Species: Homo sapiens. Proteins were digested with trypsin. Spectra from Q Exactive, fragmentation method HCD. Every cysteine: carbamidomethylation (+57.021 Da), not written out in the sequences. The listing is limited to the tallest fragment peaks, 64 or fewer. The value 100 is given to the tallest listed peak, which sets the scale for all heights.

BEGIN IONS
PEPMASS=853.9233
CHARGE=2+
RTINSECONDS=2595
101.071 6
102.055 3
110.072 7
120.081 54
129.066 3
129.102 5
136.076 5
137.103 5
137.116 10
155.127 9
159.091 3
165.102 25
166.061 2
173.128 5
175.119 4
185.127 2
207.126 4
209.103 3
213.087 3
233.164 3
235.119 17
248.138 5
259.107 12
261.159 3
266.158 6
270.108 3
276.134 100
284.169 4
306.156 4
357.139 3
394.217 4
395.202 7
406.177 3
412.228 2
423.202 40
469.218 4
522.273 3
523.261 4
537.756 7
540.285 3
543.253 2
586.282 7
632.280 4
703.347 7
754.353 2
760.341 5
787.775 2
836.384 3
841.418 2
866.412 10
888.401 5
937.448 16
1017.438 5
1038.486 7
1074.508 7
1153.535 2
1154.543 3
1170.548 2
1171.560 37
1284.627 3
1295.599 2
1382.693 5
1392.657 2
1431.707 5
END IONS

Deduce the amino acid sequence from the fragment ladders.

Since the precursor at m/z 853.9233 has charge 2+, its neutral mass is 1705.832 Da.

y series (read from the C-terminus; start 19.018, water plus a proton):
y1 155.127: +136.109 = K(+8.01)
y2 284.169: +129.042 = E
y3 412.228: +128.059 = Q
y4 540.285: +128.057 = Q
y5 703.347: +163.062 = Y
y6 866.412: +163.065 = Y
y7 937.448: +71.036 = A
y8 1074.508: +137.060 = H
y9 1171.560: +97.052 = P
y11 1431.707: +260.147 = a gap (could be F + L/I, in either order)
Gap between the last y ion and the whole peptide (MH+): 275.13 = a gap (could be F + Q, or K + M(+15.99), in either order)

The b-ion series, read from the N-terminus, with a start of 1.007 (one proton):
b2 276.134: +275.127 = a gap (could be F + Q, or K + M(+15.99), in either order)
b3 423.202: +147.068 = F

Across the two ladders, b 423.202 to the complement of y 1171.560: 113.08 = L/I

These singly charged ions give only part of the sequence: <gap 275.127>FLPHAYYQQEK[+8.0142]. I and L are not distinguished.

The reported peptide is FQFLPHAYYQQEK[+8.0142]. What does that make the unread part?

Gap 275.127 -> FQ (275.127)
The peptide's calculated mass is 1705.834 Da.

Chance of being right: 99%
Labelled peaks: 101.071 (imm. Q) | 102.055 (imm. E) | 110.072 (imm. H) | 120.081 (imm. F) | 136.076 (imm. Y) | 137.116 (y1-18) | 155.127 (y1) | 209.103 (int HA) | 233.164 (int FL-28) | 235.119 (int PH) | 248.138 (a2) | 259.107 (b2-17) | 261.159 (int FL) | 266.158 (y2-18) | 276.134 (b2) | 284.169 (y2) | 306.156 (int PHA) | 394.217 (y3-18) | 395.202 (a3) | 406.177 (b3-17) | 412.228 (y3) | 423.202 (b3) | 469.218 (int PHAY) | 522.273 (y4-18) | 523.261 (y4-17) | 537.756 (y8^2+) | 540.285 (y4) | 586.282 (y9^2+) | 632.280 (int PHAYY) | 703.347 (y5) | 760.341 (int PHAYYQ) | 866.412 (y6) | 937.448 (y7) | 1074.508 (y8) | 1154.543 (y9-17) | 1171.560 (y9) | 1431.707 (y11)